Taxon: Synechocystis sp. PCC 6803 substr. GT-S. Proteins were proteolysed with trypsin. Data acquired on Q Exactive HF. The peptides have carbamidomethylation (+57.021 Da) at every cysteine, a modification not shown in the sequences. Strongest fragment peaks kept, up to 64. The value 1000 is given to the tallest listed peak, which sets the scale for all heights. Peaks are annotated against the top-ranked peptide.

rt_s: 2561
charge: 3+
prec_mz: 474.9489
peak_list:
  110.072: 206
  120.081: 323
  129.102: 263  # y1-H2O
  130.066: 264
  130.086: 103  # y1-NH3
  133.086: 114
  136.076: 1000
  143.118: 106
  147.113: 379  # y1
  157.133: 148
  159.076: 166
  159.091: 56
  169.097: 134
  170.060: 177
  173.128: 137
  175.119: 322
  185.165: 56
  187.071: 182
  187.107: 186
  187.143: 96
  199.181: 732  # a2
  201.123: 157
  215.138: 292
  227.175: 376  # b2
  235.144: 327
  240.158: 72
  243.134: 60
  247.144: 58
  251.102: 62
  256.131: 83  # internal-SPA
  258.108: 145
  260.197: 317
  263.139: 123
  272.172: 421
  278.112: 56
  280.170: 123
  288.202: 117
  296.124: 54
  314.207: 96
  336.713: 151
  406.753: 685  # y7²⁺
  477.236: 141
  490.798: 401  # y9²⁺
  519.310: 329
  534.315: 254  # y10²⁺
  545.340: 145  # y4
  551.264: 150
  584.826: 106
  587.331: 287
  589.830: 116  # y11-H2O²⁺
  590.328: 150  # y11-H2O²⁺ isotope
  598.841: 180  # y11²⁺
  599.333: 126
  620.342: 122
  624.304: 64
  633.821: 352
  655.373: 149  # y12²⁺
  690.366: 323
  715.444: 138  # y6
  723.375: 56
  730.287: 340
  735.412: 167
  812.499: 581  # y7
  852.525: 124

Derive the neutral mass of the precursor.
Mass (neutral) 1421.825 Da, computed as (m/z − 1.00728) × 3.

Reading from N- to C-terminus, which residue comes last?
Residue: lysine (K).

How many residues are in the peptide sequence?
Its length is 13 residues.

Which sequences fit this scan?
- LLESPAPGIIERK	very high

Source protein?
ATP synthase subunit alpha (atpA, P27179), residues 129 to 141.